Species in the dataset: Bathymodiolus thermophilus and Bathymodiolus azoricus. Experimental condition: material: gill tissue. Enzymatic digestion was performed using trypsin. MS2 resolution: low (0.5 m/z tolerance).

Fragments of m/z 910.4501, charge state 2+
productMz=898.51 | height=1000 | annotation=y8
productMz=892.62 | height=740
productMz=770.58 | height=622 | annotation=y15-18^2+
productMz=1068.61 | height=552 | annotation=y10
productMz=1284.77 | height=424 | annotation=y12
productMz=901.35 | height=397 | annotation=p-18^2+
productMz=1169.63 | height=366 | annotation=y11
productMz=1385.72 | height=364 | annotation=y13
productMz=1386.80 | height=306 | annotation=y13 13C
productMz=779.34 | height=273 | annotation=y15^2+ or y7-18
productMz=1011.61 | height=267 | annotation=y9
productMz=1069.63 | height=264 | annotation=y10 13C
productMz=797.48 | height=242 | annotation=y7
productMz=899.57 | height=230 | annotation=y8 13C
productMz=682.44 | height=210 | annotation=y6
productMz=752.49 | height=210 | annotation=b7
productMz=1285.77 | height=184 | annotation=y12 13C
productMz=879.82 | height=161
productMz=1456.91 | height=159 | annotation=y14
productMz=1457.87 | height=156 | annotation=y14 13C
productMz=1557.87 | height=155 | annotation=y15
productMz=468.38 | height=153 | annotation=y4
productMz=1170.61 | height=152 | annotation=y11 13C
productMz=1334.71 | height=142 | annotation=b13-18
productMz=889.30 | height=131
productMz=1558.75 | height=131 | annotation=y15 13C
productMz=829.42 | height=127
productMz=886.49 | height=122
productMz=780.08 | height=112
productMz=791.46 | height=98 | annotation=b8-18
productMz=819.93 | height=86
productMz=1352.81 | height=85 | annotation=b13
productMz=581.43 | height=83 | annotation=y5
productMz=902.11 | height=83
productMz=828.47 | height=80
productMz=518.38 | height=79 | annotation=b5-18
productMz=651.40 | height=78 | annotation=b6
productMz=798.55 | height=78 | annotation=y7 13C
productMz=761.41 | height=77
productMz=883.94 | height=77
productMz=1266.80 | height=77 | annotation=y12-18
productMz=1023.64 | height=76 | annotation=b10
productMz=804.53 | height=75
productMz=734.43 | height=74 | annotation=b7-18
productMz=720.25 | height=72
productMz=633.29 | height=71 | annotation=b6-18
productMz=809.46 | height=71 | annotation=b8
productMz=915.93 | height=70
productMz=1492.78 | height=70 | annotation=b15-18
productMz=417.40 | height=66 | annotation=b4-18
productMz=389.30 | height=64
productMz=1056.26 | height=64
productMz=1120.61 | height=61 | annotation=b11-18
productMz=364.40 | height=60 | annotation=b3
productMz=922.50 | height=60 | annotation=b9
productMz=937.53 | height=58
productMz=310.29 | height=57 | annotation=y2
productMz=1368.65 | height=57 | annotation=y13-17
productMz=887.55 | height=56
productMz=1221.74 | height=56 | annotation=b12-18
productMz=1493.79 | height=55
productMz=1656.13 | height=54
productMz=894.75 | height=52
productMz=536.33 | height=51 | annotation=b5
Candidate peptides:
- YVTATDTGITDTLGTYK, 99%
PTMs: none | Formula: C80H126N18O30 | Mass error: -1.7 ppm | Explained intensity: 78% | Bonds covered: 13 of 16 | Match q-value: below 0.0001 | Precursor neutral mass: 1818.886 Da